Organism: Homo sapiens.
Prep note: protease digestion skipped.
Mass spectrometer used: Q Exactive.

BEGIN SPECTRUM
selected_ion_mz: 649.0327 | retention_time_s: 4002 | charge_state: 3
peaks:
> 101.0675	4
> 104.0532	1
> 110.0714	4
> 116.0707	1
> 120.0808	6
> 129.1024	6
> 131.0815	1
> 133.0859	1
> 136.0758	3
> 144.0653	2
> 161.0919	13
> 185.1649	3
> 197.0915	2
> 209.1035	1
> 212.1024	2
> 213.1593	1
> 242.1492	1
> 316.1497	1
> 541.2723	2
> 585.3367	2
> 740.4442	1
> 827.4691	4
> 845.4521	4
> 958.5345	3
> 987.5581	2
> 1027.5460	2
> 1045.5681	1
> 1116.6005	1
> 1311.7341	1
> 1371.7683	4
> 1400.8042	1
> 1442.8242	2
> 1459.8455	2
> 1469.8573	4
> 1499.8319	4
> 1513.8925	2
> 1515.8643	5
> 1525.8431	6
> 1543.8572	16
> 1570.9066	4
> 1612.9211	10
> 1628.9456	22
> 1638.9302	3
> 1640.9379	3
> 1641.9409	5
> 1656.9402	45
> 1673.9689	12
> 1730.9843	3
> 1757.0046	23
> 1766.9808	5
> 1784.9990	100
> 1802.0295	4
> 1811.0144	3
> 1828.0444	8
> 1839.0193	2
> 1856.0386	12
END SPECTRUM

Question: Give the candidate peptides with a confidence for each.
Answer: {"(+42.01)-TATLRPYLSAVRATLQAA": "very high, 99%"}

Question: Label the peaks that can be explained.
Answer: 116.07 -> a1 | 136.08 -> imm. Y | 144.07 -> b1 | 161.09 -> y2 | 197.09 -> b2-H2O | 242.15 -> internal LQ | 316.15 -> b3 | 585.34 -> b5 | 845.45 -> b7 | 958.53 -> b8 | 987.56 -> y10 | 1045.57 -> b9 | 1116.60 -> b10 | 1371.77 -> b12 | 1499.83 -> y14-NH3 | 1515.86 -> a14 | 1525.84 -> b14-H2O | 1543.86 -> b14 | 1612.92 -> y15-NH3 | 1628.95 -> a15 | 1638.93 -> b15-H2O | 1656.94 -> b15 | 1730.98 -> y16 | 1757.00 -> a16 | 1766.98 -> b16-H2O | 1785.00 -> b16 | 1802.03 -> y17 | 1828.04 -> a17 | 1839.02 -> b17-NH3 | 1856.04 -> b17

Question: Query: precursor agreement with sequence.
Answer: The m/z calculates to 649.0337, so the error is -1.5 ppm.

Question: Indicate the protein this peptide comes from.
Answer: Actin-related protein 2/3 complex subunit 4 (ARPC4, P59998), residues 2 to 19.

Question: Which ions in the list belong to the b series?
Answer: b1, b3, b5, b7, b8, b9, b10, b12, b14, b15, b16 and b17.